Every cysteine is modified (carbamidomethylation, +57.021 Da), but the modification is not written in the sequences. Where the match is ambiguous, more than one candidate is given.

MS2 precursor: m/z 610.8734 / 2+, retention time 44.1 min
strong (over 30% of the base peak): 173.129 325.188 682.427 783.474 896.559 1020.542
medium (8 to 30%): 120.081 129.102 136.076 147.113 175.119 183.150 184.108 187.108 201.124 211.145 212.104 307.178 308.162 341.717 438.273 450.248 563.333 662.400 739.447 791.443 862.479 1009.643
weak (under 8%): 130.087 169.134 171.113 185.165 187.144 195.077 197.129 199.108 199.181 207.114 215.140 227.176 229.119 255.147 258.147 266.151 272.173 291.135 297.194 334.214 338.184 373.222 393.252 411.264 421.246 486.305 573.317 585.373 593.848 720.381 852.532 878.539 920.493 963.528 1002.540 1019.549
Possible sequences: {"NPLITPVITPR": "98%"}
PTMs: none
Molecular formula: C56H97N15O15
Precursor neutral mass: 1219.732 Da
Fragment ions: y7 at 783.474, y6 at 682.427, y8 at 896.559, b3 at 325.188, b2 at 212.104, b3-NH3 at 308.162, y9 at 1009.643, b3-H2O at 307.178, internal PL at 211.145, y1 at 175.119, b4 at 438.273, y6^2+ at 341.717, internal PL-CO at 183.150, a2 at 184.108, a3 at 297.194, b2-NH3 at 195.077, b4-NH3 at 421.246, internal LI-CO at 199.181, internal IT at 215.140, y4 at 486.305, y2 at 272.173, y2-NH3 at 255.147, internal TP at 199.108, y3 at 373.222, internal PV at 197.129, y5 at 585.373, internal TP-CO at 171.113, internal PV-CO at 169.134, internal LI at 227.176, internal IT-CO at 187.144, internal ITPV at 411.264

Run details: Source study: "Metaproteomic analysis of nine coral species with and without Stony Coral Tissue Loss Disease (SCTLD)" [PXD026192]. Conditions of this sample: organism: Pseudodiploria clivosa; material: coral nubbin (tissue with skeleton). Enzyme used for proteolysis: trypsin. Data were collected on Orbitrap Fusion Lumos.